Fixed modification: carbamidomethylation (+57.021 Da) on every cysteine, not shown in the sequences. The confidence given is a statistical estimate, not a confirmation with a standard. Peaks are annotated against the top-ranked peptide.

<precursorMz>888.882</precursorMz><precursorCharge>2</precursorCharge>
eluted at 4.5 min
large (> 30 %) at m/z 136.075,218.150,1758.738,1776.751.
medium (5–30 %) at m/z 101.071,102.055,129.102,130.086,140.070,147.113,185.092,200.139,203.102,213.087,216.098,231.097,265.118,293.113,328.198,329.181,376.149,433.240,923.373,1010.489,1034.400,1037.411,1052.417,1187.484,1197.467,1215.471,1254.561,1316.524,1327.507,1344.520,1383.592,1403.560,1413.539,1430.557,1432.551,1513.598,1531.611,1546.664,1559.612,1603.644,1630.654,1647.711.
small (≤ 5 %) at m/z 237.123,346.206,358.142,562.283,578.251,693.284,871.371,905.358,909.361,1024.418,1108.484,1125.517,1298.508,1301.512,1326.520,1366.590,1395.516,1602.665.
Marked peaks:
ion	m/z
y1 +K	147.11
y2 +A	218.15
y3 +Q	346.21
y4 +S	433.24
y5 +E	562.28
y8 +REY	1010.49
y9 +D	1125.52
y10 +E	1254.56
y11 +E	1383.59
y12 +Y	1546.66
y13 +T	1647.71
b2 +ET	231.10
b7	923.37
b8 +E	1052.42
b9 +Y	1215.47
b10 +E	1344.52
b12 +SQ	1559.61
b13 +A	1630.65
y1-H2O	129.10
y1-NH3	130.09
y2-H2O	200.14
y3-H2O	328.20
y3-NH3	329.18
y9-NH3	1108.48
b2-H2O	213.09
b3-H2O	376.15
b7-H2O	905.36
b8-H2O	1034.40
b9-H2O	1197.47
b10-H2O	1326.52
b11-H2O	1413.54
a1	102.06
a2	203.10
a8	1024.42
a9	1187.48
a10	1316.52
a12	1531.61
prec	1776.75
int(SQ)	216.10
int(TY-CO)	237.12
int(TY)	265.12
int(YE)	293.11
immonium Q	101.07
immonium Y	136.08
Hits:
1) ETYEEDREYESQAK (prob. 0.99)
Chemical formula: C74H109N19O32
Calculated monoisotopic mass: 1775.7486 Da
Share of listed intensity explained: 79%
Bonds covered: 13 of 13
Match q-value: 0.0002

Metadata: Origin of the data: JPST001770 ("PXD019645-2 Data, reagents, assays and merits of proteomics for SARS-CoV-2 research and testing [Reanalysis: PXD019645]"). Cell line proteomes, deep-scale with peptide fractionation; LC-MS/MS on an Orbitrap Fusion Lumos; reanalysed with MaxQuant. Enzyme used for proteolysis: trypsin. Acquisition was done on Orbitrap Fusion Lumos.